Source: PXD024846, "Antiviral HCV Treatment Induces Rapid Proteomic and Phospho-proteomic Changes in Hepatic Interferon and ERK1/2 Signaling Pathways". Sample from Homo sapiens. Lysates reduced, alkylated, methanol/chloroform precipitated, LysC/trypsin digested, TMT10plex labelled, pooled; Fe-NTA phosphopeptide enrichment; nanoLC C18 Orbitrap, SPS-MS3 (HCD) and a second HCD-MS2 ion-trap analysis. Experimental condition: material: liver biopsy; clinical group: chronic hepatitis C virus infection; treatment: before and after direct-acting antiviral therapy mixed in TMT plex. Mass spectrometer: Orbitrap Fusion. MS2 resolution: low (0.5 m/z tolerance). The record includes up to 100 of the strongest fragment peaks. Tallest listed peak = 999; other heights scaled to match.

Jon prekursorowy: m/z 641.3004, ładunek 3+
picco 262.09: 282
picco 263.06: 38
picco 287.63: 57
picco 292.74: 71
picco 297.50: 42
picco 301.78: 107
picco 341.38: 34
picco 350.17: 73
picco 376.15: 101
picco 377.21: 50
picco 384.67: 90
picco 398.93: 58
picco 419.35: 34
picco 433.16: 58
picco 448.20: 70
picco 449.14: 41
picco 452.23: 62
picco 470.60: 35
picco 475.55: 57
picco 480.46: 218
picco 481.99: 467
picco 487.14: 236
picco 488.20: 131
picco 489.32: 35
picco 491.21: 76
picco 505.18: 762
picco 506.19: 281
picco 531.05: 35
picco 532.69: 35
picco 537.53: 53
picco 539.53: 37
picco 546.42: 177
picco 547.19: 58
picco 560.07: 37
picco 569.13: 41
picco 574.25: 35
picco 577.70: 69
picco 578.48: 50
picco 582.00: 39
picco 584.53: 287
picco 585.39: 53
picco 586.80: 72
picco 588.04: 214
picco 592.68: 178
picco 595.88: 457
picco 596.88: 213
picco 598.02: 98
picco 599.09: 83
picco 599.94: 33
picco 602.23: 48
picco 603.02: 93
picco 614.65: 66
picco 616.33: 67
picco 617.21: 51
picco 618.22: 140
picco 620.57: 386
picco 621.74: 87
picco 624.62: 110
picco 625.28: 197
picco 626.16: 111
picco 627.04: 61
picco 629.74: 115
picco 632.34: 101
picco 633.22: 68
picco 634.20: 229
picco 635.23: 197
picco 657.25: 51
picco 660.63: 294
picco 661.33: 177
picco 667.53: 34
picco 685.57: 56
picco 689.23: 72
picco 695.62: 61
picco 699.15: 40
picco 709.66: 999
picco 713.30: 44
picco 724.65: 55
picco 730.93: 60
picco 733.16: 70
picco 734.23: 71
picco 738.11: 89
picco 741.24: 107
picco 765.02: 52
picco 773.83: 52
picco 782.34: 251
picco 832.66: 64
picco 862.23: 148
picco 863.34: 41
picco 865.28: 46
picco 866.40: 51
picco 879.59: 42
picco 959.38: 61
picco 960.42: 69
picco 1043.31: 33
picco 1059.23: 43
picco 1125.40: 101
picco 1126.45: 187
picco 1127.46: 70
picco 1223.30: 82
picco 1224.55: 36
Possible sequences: {"(+229.16)-STSPPPS(+79.97)PEVWADSR": "99%"}
Theoretical neutral mass: 1920.8822 Da
Precursor mass error: -1.5 ppm
Matched intensity: 42%
Bonds covered: 9 of 14
Organism: Homo sapiens
Order not shown by the fragments: S1-S3, E9-V10, A12-D13, S14-R15
Fragment assignments: 709.66 [y12++], 505.18 [b3], 481.99 [b7++ or b8-H3PO4++], 262.09 [y2], 506.19 [b3 isotope], 782.34 [b13-H3PO4++], 487.14 [b3-H2O], 634.20 [y5], 480.46 [y8++], 1126.45 [y9], 546.42 [b9-H3PO4++], 862.23 [y7], 301.78 [b4++], 1125.40 [y10-H3PO4], 738.11 [b11++], 1223.30 [y10], 448.20 [y4], 1127.46 [y9 isotope], 959.38 [y8], 433.16 [b7-H3PO4++], 602.23 [b4], 863.34 [y7 isotope]